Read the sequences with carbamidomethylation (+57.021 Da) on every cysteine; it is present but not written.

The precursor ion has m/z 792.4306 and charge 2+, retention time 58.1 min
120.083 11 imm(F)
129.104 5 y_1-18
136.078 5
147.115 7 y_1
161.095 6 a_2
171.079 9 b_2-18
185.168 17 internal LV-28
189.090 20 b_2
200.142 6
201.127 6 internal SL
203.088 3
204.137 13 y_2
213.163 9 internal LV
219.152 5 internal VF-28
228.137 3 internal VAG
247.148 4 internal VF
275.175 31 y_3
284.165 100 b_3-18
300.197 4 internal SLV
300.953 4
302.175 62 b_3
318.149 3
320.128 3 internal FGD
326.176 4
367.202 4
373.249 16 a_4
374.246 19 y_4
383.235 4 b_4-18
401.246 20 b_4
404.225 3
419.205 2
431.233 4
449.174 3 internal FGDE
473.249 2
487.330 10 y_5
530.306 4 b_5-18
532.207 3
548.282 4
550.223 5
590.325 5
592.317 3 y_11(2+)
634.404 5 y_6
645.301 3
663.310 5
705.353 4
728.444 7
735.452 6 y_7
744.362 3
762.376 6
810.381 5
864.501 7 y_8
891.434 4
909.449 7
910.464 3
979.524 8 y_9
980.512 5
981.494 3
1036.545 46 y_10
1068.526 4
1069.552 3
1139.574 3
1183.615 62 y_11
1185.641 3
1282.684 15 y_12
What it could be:
1. TSLVFGDETFLVAGK 99%
Formula: C73H114N16O23; Explained intensity: 81%; Neutral mass: 1582.847 Da; Order not fixed by the main ion series: T1-S2

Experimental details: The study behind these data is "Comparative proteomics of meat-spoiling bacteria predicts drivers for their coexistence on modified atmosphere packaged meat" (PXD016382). Recorded for this sample: material: bacterial cells; medium: meat simulation medium; time: exponential growth phase. Digestion: trypsin. The peptide ions were fragmented by HCD; the mass spectrometer was Q Exactive HF-X.